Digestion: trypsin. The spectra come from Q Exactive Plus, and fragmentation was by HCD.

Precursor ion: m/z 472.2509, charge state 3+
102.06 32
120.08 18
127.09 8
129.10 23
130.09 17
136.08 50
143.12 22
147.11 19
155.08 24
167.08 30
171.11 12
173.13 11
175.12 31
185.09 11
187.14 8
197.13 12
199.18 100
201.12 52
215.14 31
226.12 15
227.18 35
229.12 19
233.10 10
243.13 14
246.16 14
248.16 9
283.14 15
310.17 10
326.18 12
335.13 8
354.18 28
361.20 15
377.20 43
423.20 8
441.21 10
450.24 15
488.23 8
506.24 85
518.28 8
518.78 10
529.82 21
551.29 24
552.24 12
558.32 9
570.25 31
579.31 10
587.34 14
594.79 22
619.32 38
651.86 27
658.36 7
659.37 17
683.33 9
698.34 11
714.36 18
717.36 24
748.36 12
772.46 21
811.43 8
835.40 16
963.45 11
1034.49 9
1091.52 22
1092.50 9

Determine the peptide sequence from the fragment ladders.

Precursor (3+) at m/z 472.2509: neutral mass 1413.731 Da.

y series (read from the C-terminus; start 19.018, water plus a proton):
y1 175.12: +156.10 = R
y2 246.16: +71.04 = A
y3 377.20: +131.04 = M
y4 506.24: +129.04 = E
y5 619.32: +113.08 = L/I
y6 748.36: +129.04 = E
y7 835.40: +87.04 = S
y 963.45: +128.05 = a gap that could be Q, or A + G
y 1034.49: +71.04 = A
y 1091.52: +57.03 = G
MH+ minus the last y ion: 323.22 = an unassigned stretch

Putting the steps together: <gap 323.22>GA<gap 128.05>SELEMAR. This is not a full sequence. Each L may be isoleucine.

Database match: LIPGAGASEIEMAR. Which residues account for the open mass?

LIP weighs 323.221, for the gap of 323.22.
GA weighs 128.059, for the gap of 128.05.
Whole peptide: calculated 1413.729 Da, measured 1413.731.

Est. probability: 99%
Ion assignments: 199.18 -> a2; 506.24 -> y4; 377.20 -> y3; 619.32 -> y5; 227.18 -> b2; 102.06 -> immonium E; 175.12 -> y1; 354.18 -> int. PGAGA; 1091.52 -> y11; 594.79 -> y12^2; 835.40 -> y7; 226.12 -> int. PGA; 283.14 -> int. PGAG; 246.16 -> y2; 748.36 -> y6; 963.45 -> y9; 441.21 -> int. PGAGAS; 310.17 -> y5^2; 1034.49 -> y10; 488.23 -> y4-H2O